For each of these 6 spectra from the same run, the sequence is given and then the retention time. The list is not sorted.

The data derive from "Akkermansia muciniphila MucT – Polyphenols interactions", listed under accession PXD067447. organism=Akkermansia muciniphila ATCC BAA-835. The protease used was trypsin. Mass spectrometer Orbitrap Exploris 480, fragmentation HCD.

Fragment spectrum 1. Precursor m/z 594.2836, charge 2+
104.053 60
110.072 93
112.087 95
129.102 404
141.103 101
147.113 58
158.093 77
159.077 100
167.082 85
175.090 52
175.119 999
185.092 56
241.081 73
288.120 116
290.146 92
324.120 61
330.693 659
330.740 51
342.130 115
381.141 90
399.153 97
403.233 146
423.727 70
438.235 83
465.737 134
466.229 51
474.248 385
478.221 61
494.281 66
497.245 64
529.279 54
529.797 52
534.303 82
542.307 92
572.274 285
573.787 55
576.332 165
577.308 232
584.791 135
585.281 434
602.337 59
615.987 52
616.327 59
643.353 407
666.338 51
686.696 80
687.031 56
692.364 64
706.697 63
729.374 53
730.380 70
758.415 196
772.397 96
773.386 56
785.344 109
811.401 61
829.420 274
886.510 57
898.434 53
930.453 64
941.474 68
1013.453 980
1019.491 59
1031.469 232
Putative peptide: (-17.03)-QETGETRLDR (strong)
Ion assignments: y1 (175.119), y2 (290.146), y3 (403.233), y5 2+ (330.693), y7 2+ (423.727), y8 2+ (474.248), b2 (241.081), b3 (342.130), b4 (399.153), b7 (785.344), b8 (898.434), b9 (1013.453), y1-NH3 (158.093), y4-NH3 (542.307), y5-NH3 (643.353), y6-NH3 (772.397), y7-NH3 (829.420), y8-NH3 (930.453), y8-NH3 2+ (465.737), b3-H2O (324.120), b4-H2O (381.141), prec-H2O 2+ (585.281), TG internal (159.077), ETG internal (288.120), R-NH3 immonium (112.087)
RT (min): 11.7

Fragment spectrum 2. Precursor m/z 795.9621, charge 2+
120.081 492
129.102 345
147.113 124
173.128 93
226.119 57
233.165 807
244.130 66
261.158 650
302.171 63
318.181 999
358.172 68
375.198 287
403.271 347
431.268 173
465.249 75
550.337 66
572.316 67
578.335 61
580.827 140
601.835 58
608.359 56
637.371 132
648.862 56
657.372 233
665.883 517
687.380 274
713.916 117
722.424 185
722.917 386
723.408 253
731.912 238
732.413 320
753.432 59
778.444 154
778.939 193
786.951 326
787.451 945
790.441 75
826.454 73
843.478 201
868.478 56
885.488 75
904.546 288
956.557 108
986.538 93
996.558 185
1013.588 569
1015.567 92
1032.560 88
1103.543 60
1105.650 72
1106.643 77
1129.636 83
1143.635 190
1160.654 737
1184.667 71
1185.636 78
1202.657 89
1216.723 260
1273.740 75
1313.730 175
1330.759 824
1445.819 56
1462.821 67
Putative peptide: FLGLFGIRPSKNNK (very strong)
Ion assignments: y1 (147.113), y3 (375.198), y6 (687.380), y7 (843.478), y8 (956.557), y9 (1013.588), y10 (1160.654), y10 2+ (580.827), y11 (1273.740), y11 2+ (637.371), y13 2+ (722.424), b2 (261.158), b3 (318.181), b4 (431.268), b5 (578.335), b8 (904.546), b11 (1216.723), b12 (1330.759), b12 2+ (665.883), b13 2+ (722.917), y1-H2O (129.102), y2-NH3 (244.130), y3-NH3 (358.172), y5-H2O (572.316), y7-NH3 (826.454), y9-NH3 (996.558), y10-NH3 (1143.635), y13-NH3 2+ (713.916), b12-NH3 (1313.730), b12-NH3 2+ (657.372), a2 (233.165), a4 (403.271), a5 (550.337), prec-H2O 2+ (786.951), prec-NH3 2+ (787.451), F immonium (120.081)
RT (min): 29.0

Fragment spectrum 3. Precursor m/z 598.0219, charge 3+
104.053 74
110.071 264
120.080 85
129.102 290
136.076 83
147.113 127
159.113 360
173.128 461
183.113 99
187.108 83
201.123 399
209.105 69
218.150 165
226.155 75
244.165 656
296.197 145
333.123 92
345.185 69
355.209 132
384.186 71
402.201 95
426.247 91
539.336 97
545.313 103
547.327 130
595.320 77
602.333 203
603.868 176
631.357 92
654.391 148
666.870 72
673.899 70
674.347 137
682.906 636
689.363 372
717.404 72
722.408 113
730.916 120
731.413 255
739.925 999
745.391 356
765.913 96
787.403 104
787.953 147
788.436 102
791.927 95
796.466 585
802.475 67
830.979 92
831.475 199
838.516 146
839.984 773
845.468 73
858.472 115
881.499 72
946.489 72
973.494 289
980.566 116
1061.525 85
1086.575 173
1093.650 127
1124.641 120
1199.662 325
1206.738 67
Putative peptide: LSLNGTIIVARDIAHAK (very strong)
Ion assignments: y1 (147.113), y2 (218.150), y3 (355.209), y4 (426.247), y5 (539.336), y8 (881.499), y9 (980.566), y10 (1093.650), y10 2+ (547.327), y11 (1206.738), y11 2+ (603.868), y12 2+ (654.391), y13 2+ (682.906), y14 2+ (739.925), y15 2+ (796.466), y16 2+ (839.984), b2 (201.123), b15 2+ (787.953), y1-H2O (129.102), y13-H2O 2+ (673.899), y14-H2O 2+ (730.916), y14-NH3 2+ (731.413), y16-H2O 2+ (830.979), y16-NH3 2+ (831.475), b2-H2O (183.113), b3-H2O (296.197), a2 (173.128), AH internal (209.105), H immonium (110.071)
Apparently also in the isolation window: SVTRTEALDLIKDGTVSGGMIPK [z=4] - b2 (187.108), y2 (244.165), y5 (545.313), y6 (602.333), b6 (674.347), y7 (689.363), y8 (788.436), b8 (858.472), b9 (973.494), y11 (1061.525), b10 (1086.575), b11 (1199.662)
RT (min): 31.6

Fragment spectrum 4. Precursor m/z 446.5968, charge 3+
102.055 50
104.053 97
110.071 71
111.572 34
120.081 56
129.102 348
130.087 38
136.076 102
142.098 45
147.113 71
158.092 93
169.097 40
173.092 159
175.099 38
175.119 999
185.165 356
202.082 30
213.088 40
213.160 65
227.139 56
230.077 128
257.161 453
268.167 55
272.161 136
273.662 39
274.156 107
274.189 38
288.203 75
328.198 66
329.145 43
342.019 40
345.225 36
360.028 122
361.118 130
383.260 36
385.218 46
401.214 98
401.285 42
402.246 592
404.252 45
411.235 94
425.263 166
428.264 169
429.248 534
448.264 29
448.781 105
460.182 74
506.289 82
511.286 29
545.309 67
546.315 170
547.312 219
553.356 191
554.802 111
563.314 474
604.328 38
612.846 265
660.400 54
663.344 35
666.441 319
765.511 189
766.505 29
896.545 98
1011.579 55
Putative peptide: LVNDMVIKHLR (very strong)
Ion assignments: y1 (175.119), y2 (288.203), y3 (425.263), y4 (553.356), y5 (666.441), y6 (765.511), y6 2+ (383.260), y7 (896.545), y7 2+ (448.781), y8 (1011.579), y8 2+ (506.289), y9 2+ (563.314), y10 2+ (612.846), b2 (213.160), y1-NH3 (158.092), y9-NH3 2+ (554.802), y10-NH3 2+ (604.328), b8-H2O 2+ (448.264), a2 (185.165), ND-CO internal (202.082), ND internal (230.077), VND internal (329.145), NDM internal (361.118), M immonium (104.053), H immonium (110.071)
RT (min): 21.1

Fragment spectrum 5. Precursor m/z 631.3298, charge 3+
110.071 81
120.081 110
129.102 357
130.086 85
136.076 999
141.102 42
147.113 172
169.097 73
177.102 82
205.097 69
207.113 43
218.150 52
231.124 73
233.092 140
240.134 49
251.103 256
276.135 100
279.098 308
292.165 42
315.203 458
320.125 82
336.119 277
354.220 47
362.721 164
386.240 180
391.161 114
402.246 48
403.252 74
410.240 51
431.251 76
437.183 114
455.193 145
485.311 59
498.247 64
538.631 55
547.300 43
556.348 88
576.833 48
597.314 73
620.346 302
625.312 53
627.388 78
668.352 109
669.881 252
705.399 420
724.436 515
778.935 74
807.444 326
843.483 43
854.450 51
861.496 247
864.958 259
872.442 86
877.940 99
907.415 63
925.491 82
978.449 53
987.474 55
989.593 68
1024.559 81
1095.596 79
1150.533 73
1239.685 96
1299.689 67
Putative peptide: YDGFAVSYKHPAAVAPAK (very strong)
Ion assignments: y1 (147.113), y2 (218.150), y3 (315.203), y4 (386.240), y5 (485.311), y6 (556.348), y7 (627.388), y8 (724.436), y8 2+ (362.721), y9 (861.496), y9 2+ (431.251), y10 (989.593), y11 2+ (576.833), y12 (1239.685), y12 2+ (620.346), y13 2+ (669.881), y14 2+ (705.399), y15 2+ (778.935), y16 2+ (807.444), y16 3+ (538.631), y17 2+ (864.958), b2 (279.098), b3 (336.119), y1-H2O (129.102), y1-NH3 (130.086), b10-H2O (1150.533), a2 (251.103), PA-CO internal (141.102), PA internal (169.097), GF-CO internal (177.102), GF internal (205.097), PAA internal (240.134), GFA internal (276.135), YK internal (292.165), DGF internal (320.125), DGFA internal (391.161), PAAVA internal (410.240), H immonium (110.071), F immonium (120.081), Y immonium (136.076)
RT (min): 20.5

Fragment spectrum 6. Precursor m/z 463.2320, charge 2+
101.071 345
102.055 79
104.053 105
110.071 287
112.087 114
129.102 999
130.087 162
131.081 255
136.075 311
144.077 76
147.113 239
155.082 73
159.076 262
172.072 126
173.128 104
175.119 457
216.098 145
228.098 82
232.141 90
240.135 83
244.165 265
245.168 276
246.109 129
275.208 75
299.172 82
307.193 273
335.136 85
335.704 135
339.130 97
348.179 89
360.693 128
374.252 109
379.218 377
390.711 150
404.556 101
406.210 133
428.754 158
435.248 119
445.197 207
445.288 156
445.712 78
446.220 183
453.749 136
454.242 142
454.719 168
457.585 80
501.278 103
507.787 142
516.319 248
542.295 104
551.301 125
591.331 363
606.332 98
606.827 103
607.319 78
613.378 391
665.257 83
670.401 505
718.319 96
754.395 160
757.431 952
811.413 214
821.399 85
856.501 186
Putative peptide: NGYGQMKK (very strong)
Ion assignments: y1 (147.113), y2 (275.208), y5 (591.331), y6 (754.395), y7 (811.413), y7 2+ (406.210), b2 (172.072), b3 (335.136), y1-H2O (129.102), y1-NH3 (130.087), a2 (144.077), prec-NH3 2+ (454.719), Q immonium (101.071), M immonium (104.053), Y immonium (136.075)
RT (min): 7.7